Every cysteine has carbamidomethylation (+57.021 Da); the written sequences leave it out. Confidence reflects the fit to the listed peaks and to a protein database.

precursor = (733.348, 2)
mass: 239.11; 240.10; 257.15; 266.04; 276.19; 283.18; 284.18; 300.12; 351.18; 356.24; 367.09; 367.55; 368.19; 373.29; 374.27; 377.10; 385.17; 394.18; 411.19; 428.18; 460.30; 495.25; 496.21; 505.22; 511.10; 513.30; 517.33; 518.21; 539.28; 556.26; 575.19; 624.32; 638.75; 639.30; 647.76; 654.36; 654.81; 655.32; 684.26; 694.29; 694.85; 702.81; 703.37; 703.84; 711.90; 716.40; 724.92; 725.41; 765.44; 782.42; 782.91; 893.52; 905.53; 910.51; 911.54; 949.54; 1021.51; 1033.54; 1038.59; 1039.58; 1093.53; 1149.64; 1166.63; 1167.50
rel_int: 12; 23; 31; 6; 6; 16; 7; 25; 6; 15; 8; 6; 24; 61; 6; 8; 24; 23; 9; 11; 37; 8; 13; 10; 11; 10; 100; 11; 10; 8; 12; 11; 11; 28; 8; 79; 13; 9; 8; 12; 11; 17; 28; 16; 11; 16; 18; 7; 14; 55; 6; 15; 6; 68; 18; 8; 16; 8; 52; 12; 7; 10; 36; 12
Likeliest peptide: (carb)-QQQQQQHGSPTR
Probability correct: 75%
Fragment matches:
276.19  y2
283.18  b2-NH3
300.12  b2
356.24  y3-NH3
373.29  y3
374.27  y3 M+1
411.19  b3-NH3
428.18  b3
460.30  y4
517.33  y5
518.21  y5 M+1
539.28  b4-NH3
556.26  b4
647.76  y11++
654.36  y6
684.26  b5
765.44  y7-NH3
782.42  y7
893.52  y8-NH3
910.51  y8
911.54  y8 M+1
949.54  b7
1021.51  y9-NH3
1038.59  y9
1039.58  y9 M+1
1093.53  b9
1166.63  y10
1167.50  y10 M+1

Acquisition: The sample was prepared from Homo sapiens. Sample details: method: Orbitrap Fusion Lumos, label-free. The enzyme used for digestion was trypsin. Tandem mass spectra were obtained by HCD. Low-resolution MS/MS; allow 0.5 m/z on fragment masses.